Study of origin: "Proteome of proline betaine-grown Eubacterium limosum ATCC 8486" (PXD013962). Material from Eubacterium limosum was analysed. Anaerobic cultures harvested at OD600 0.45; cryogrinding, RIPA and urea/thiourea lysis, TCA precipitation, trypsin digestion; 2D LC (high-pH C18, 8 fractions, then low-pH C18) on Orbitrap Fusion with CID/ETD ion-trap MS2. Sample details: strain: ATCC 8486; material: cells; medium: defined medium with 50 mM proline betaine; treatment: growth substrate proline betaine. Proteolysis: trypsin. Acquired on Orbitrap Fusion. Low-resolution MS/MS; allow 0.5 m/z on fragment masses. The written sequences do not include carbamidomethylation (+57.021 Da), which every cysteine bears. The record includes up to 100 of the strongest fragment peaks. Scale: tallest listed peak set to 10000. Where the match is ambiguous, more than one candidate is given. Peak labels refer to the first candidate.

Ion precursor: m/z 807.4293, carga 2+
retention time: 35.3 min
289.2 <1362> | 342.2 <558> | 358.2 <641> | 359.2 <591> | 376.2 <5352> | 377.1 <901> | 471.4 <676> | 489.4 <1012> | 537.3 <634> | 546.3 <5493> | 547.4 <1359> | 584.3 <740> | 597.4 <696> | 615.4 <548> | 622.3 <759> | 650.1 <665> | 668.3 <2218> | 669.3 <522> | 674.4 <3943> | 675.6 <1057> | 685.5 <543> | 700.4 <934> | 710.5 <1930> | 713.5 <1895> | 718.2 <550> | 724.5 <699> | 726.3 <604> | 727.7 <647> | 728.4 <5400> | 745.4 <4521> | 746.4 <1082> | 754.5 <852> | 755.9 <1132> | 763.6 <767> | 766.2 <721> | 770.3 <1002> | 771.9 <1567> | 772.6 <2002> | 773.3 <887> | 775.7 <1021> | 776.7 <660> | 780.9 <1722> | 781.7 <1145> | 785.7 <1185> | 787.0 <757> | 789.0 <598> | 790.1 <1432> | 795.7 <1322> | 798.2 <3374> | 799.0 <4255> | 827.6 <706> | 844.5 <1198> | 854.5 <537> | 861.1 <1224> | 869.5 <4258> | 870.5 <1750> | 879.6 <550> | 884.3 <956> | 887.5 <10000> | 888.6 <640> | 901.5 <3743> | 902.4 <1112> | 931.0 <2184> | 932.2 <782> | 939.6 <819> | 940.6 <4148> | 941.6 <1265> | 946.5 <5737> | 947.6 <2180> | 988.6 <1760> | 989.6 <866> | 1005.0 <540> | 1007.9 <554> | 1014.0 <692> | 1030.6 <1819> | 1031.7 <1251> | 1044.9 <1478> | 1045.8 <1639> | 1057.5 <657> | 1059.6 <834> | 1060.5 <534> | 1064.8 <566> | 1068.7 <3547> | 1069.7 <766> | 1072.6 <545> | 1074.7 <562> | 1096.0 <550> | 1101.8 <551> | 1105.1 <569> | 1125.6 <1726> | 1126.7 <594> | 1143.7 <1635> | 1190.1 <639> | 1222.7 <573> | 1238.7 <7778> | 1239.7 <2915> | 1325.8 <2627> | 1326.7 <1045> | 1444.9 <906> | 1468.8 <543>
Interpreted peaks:
y_2 289.2
b_3 358.2
y_3 376.2
y_3 13C 377.1
y_4 489.4
y_5 546.3
y_5 13C 547.4
b_5 584.3
y_6 674.4
y_6 13C 675.6
a_6 685.5
b_6 713.5
y_7-NH3 728.4
y_7 745.4
y_7 13C 746.4
b_7 770.3
p-H2O++ 798.2
y_8 844.5
b_8 869.5
b_8 13C 870.5
y_9 901.5
y_9 13C 902.4
b_9 940.6
b_9 13C 941.6
y_10 1030.6
y_10 13C 1031.7
b_10 1068.7
b_10 13C 1069.7
b_11 1125.6
b_11 13C 1126.7
y_11 1143.7
b_12 1238.7
b_13 1325.8
b_13 13C 1326.7
ID: DLEIIEGVAQGLSNR
Estimated confidence: firm, 99%
Could also be: -
Modifications: none
Precursor error: +1.2 ppm